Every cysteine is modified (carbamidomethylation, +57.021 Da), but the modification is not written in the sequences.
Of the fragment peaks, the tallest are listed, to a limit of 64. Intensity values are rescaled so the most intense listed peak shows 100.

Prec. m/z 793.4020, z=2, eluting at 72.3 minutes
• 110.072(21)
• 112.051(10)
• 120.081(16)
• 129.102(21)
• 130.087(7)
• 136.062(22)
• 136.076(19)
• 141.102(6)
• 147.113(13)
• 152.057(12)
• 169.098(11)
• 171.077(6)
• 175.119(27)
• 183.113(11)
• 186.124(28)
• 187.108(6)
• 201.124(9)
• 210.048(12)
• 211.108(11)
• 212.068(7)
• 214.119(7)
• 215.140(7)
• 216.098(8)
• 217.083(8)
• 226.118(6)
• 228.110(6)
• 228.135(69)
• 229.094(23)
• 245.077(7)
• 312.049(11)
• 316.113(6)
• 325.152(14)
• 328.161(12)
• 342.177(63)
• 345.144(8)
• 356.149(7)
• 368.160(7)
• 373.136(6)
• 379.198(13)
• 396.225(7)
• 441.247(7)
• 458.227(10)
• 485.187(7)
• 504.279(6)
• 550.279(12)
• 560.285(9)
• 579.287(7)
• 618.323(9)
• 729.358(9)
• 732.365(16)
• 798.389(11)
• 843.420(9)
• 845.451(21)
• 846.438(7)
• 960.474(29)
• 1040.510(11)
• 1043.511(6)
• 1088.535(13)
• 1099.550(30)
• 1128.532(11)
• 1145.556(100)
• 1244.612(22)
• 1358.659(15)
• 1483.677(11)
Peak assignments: int(NV-28) (186.12); b2-17 (211.11); int(NV) (214.12); y2-18 (217.08); b2 (228.14); int(NN) (229.09); b3-17 (325.15); int(NNV) (328.16); b3 (342.18); b4 (441.25); y4 (504.28); y5 (618.32); y6 (732.37); y7 (845.45); y8 (960.47); y9 (1088.54); y10-17 (1128.53); y10 (1145.56); y12 (1358.66)
Candidate sequences:
1. INNVGQDINNRLES	very strong
Molecular formula: C64H108N22O25
Theoretical neutral mass: 1584.7856 Da
Bonds covered: 9 of 13
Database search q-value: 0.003
Protein: Slit-like 3 protein (CELE_Y53H1B.2, G5EDV7)
Location: 180-193
Precursor neutral mass: 1584.789 Da
Order not fixed by the main ion series: I1-N2, R11-S14

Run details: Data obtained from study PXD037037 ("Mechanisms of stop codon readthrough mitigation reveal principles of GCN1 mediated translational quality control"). The study's record names Caenorhabditis elegans and Homo sapiens. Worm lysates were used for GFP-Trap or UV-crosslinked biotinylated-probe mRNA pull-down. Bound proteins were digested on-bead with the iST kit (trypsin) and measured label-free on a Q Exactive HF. Protease used: trypsin. For these measurements the instrument was Q Exactive HF and fragmentation was done by HCD.